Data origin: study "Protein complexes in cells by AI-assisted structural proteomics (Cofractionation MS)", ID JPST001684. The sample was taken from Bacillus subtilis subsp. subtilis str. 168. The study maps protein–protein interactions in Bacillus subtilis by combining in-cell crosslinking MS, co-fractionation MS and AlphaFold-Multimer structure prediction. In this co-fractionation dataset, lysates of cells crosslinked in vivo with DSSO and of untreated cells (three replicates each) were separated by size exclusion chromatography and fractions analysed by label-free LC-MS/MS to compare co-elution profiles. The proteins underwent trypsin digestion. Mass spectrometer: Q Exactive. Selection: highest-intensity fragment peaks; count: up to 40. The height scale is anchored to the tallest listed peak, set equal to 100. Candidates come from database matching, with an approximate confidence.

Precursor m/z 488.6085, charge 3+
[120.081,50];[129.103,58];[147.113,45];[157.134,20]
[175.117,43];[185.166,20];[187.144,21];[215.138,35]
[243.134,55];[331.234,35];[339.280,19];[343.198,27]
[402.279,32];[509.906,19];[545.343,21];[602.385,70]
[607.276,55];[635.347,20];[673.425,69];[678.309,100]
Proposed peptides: {"KDYEAALASLAALK": "99%"}
Modified residues: none | Theoretical neutral mass: 1462.8031 Da | Cleavages seen: 6 of 13 | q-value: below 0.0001 | Protein match: Glycine--tRNA ligase beta subunit (glyS, P54381) | Position in protein: 620-633 | Stretches of unproven order: K1-A5, S9-A11, A12-L13
Peak identities: y1-H2O+ = 129.103 | y1+ = 147.113 | y3+ = 331.234 | int ALAS = 343.198 | y6+ = 602.385 | b5+ = 607.276 | y7+ = 673.425 | b6+ = 678.309